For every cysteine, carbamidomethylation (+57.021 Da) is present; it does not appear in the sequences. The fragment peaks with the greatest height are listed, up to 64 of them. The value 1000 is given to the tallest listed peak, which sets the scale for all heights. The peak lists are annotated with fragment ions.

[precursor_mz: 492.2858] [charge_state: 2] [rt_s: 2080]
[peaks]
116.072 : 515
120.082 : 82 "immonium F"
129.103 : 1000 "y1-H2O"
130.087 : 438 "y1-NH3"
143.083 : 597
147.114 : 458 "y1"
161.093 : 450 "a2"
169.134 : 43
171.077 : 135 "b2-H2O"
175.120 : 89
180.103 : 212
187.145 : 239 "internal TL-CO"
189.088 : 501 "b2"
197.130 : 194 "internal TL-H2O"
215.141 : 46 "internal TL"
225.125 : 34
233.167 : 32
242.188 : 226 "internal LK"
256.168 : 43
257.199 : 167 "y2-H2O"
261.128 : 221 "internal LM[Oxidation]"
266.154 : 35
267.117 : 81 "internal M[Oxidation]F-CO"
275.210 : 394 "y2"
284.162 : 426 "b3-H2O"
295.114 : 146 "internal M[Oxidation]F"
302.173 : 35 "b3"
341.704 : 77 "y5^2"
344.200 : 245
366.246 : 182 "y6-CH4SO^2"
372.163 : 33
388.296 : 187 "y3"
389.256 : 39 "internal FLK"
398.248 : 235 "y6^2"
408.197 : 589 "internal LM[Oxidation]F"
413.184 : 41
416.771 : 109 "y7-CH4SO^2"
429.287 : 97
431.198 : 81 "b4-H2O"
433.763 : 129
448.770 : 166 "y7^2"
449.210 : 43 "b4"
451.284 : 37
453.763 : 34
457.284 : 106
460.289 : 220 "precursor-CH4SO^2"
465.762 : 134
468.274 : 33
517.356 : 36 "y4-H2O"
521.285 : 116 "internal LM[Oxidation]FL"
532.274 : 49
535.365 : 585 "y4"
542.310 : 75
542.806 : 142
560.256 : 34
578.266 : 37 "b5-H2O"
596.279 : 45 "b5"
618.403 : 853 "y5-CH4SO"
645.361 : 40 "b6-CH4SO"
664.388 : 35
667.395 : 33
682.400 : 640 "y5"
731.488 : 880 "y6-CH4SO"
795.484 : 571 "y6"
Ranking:
1. STLM[Oxidation]FLKK [firm]
Mods: oxidation on M4
Formula: C45H78N10O12S

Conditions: Source organism: Homo sapiens. For digestion, trypsin was used. Peptides were fragmented with HCD.